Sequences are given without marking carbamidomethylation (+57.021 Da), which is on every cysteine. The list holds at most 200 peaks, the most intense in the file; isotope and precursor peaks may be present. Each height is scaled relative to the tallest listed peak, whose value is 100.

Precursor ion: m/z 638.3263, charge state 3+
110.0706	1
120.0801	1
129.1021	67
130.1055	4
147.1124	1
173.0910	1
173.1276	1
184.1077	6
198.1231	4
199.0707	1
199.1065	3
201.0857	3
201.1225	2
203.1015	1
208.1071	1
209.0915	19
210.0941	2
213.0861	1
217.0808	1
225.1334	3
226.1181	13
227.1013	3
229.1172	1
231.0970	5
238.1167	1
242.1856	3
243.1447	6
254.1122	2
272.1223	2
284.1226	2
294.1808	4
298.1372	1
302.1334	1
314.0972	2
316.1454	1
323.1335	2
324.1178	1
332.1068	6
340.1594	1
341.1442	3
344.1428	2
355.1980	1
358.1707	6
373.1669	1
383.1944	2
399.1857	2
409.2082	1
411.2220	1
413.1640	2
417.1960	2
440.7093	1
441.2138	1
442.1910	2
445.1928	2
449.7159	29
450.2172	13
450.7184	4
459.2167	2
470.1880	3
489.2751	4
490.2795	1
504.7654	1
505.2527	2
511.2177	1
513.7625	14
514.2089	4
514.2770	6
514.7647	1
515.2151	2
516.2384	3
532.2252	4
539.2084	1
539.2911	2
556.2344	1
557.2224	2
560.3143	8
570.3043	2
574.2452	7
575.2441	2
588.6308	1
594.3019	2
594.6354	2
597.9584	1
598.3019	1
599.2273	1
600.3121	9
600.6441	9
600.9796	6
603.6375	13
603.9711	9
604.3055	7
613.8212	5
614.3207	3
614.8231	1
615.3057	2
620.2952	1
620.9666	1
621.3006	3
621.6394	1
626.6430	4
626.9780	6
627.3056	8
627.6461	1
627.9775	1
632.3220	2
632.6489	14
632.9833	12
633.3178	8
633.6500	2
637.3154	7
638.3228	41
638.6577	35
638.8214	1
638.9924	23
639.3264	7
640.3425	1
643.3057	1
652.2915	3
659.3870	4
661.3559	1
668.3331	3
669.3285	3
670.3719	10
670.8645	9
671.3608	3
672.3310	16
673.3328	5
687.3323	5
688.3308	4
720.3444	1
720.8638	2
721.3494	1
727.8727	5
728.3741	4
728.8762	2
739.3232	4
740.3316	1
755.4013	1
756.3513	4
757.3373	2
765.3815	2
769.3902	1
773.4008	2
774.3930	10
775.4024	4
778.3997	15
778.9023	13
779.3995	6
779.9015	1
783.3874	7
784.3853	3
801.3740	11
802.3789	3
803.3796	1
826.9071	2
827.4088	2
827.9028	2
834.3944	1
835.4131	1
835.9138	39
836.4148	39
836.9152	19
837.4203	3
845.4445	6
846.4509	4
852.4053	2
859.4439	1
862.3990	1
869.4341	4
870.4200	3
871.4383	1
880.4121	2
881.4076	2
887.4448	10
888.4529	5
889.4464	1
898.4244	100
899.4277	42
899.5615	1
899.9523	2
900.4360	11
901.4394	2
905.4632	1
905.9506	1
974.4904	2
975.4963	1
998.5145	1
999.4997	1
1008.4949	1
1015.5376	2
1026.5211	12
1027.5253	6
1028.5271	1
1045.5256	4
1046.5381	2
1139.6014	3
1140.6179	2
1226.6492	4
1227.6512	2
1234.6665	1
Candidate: NKDTDISIKPEGVREPD [99%]
Theoretical neutral mass: 1911.9538 Da | Intensity explained: 70% | Source protein: Reticulon-1 (RTN1, Q16799) | Residues: 224-240 | Precursor neutral mass: 1911.957 Da
Explained peaks: 231.0970 [y2] | 516.2384 [y4] | 615.3057 [y5] | 672.3310 [y6] | 801.3740 [y7] | 898.4244 [y8] | 449.7159 [y8^2] | 1026.5211 [y9] | 513.7625 [y9^2] | 1139.6014 [y10] | 570.3043 [y10^2] | 613.8212 [y11^2] | 727.8727 [y13^2] | 778.3997 [y14^2] | 835.9138 [y15^2] | 899.9523 [y16^2] | 600.3121 [y16^3] | 243.1447 [b2] | 358.1707 [b3] | 459.2167 [b4] | 574.2452 [b5] | 687.3323 [b6] | 887.4448 [b8] | 1015.5376 [b9] | 213.0861 [y2-H2O] | 880.4121 [y8-H2O] | 440.7093 [y8-H2O^2] | 505.2527 [y9-NH3^2] | 661.3559 [y12-H2O^2] | 769.3902 [y14-H2O^2] | 826.9071 [y15-H2O^2] | 225.1334 [b2-H2O] | 226.1181 [b2-NH3] | 340.1594 [b3-H2O] | 341.1442 [b3-NH3] | 442.1910 [b4-NH3] | 556.2344 [b5-H2O] | 557.2224 [b5-NH3] | 756.3513 [b7-H2O] | 757.3373 [b7-NH3] | 869.4341 [b8-H2O] | 870.4200 [b8-NH3] | 998.5145 [b9-NH3] | 859.4439 [a8] | 632.3220 [precursor-H2O^3] | 632.6489 [precursor-NH3^3] | 638.3228 [precursor^3] | 173.1276 [internal IS-CO] | 199.0707 [internal DT-H2O] | 199.1065 [internal PE-CO] | 201.1225 [internal IS] | 209.0915 [internal PE-H2O] | 217.0808 [internal DT] | 227.1013 [internal PE] | 229.1172 [internal DI] | 242.1856 [internal IK] | 284.1226 [internal PEG] | 314.0972 [internal DTD-H2O] | 332.1068 [internal DTD] | 355.1980 [internal KPE] | 383.1944 [internal PEGV] | 417.1960 [internal TDIS] | 445.1928 [internal DTDI] | 539.2911 [internal PEGVR] | 668.3331 [internal PEGVRE] | 210.0941 [internal PE-H2O iso1] | 441.2138 [y8-H2O^2 iso1] | 450.2172 [y8^2 iso1] | 450.7184 [y8^2 iso2] | 575.2441 [b5 iso1] | 600.6441 [y16^3 iso1] | 600.9796 [y16^3 iso2] | 614.3207 [y11^2 iso1] | 614.8231 [y11^2 iso2] | 632.9833 [precursor-NH3^3 iso1] | 633.3178 [precursor-NH3^3 iso2] | 633.6500 [precursor-NH3^3 iso3] | 638.6577 [precursor^3 iso1] | 638.9924 [precursor^3 iso2] | 639.3264 [precursor^3 iso3] | 673.3328 [y6 iso1] | 688.3308 [b6 iso1] | 728.3741 [y13^2 iso1] | 728.8762 [y13^2 iso2] | 778.9023 [y14^2 iso1] | 779.3995 [y14^2 iso2] | 779.9015 [y14^2 iso3] | 802.3789 [y7 iso1] | 803.3796 [y7 iso2] | 827.4088 [y15-H2O^2 iso1] | 827.9028 [y15-H2O^2 iso2] | 836.4148 [y15^2 iso1] | 836.9152 [y15^2 iso2] | 837.4203 [y15^2 iso3] | 881.4076 [y8-H2O iso1] | 888.4529 [b8 iso1] | 899.4277 [y8 iso1] | 900.4360 [y8 iso2] | 901.4394 [y8 iso3] | 1027.5253 [y9 iso1] | 1028.5271 [y9 iso2]

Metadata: Biological source: Homo sapiens. Fragmentation was carried out by HCD.